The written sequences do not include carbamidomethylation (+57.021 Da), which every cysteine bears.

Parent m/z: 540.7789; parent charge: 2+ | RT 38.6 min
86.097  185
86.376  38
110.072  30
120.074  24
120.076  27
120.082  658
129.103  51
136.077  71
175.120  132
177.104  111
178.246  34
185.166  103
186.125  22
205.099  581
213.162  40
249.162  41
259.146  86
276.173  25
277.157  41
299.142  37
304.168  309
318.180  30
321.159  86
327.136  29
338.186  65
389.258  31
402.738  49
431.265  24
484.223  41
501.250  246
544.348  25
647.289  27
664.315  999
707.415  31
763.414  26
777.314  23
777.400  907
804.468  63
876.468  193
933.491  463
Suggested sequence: FGVIYYYR (prob. 99%)
Molecular formula: C55H73N11O12
Error: -0.7 ppm
Matched intensity: 90%
Cleavages seen: 7 of 7
Stretches of unproven order: none
Assigned peaks: 86.097 immonium L/I | 120.082 immonium F | 136.077 immonium Y | 175.120 y1 | 177.104 a2 | 185.166 int. VI-CO | 205.099 b2 | 213.162 int. VI | 249.162 int. IY-CO | 276.173 a3 | 277.157 int. IY | 299.142 int. YY-CO | 304.168 b3 | 321.159 y2-NH3 | 327.136 int. YY | 338.186 y2 | 484.223 y3-NH3 | 501.250 y3 | 647.289 y4-NH3 | 664.315 y4 | 777.400 y5 | 876.468 y6 | 933.491 y7

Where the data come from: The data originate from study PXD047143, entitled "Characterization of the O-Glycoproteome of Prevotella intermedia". The sample under study is from Prevotella intermedia ATCC 25611 = DSM 20706. Sample details: strain: ATCC 25611. enzyme=trypsin. The spectra come from Orbitrap Fusion Lumos, and fragmentation was by HCD.